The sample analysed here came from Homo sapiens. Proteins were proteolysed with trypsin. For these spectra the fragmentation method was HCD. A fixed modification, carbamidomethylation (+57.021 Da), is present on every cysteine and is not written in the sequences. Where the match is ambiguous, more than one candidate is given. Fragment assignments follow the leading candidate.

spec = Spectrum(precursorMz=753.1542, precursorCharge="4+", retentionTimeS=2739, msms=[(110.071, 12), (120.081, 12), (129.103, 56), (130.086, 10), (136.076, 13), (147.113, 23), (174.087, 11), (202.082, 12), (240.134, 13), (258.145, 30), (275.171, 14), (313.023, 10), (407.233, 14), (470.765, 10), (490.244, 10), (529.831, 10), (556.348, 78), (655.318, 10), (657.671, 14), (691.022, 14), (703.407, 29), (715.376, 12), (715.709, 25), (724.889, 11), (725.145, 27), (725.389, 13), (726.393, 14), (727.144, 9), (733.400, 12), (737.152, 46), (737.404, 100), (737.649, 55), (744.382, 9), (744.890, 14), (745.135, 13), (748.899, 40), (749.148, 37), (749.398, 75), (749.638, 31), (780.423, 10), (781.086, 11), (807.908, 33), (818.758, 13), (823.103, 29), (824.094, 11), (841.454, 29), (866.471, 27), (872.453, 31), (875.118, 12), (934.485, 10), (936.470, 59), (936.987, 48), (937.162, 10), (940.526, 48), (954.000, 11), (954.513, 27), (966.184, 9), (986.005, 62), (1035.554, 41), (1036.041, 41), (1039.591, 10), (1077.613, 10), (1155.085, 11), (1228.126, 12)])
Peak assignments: {"y1": 147.113, "y2": 275.171, "y5": 556.348, "y6": 703.407, "y7": 866.471, "y13^2": 807.908, "y15^2": 936.470, "y16^2": 986.005, "y16^3": 657.671, "y17^2": 1035.554, "y20^3": 780.423, "b2": 202.082, "b8": 841.454, "b9": 940.526, "b9^2": 470.765, "b10": 1039.591, "b19^3": 715.376, "b21^3": 818.758, "y1-H2O": 129.103, "y1-NH3": 130.086, "y2-NH3": 258.145, "y16-CH4SO^2": 954.000, "a2": 174.087, "p-CH4SO^4": 737.152, "p-NH3^4": 748.899, "imm F": 120.081, "imm Y": 136.076, "b19^3 isotope": 715.709, "p-CH4SO^4 isotope": 737.404, "p-CH4SO^4 2nd isotope": 737.649, "p-NH3^4 isotope": 749.148, "p-NH3^4 2nd isotope": 749.398}
Best candidate: NSNNLKGIVVVEKTRM(ox)SEQYFPALQK
Posterior probability: 0.99
Mods: oxidation on M16
Monoisotopic mass: 3008.5753 Da
Bond coverage: 12 of 25
From protein: Fanconi anemia core complex-associated protein 24 (FAAP24, Q9BTP7)
Location: 81-106
Organism: Homo sapiens
Order taken from the database: N1-S2, N3-K6, G7-I8, E12-K13, T14-Q19, P22-L24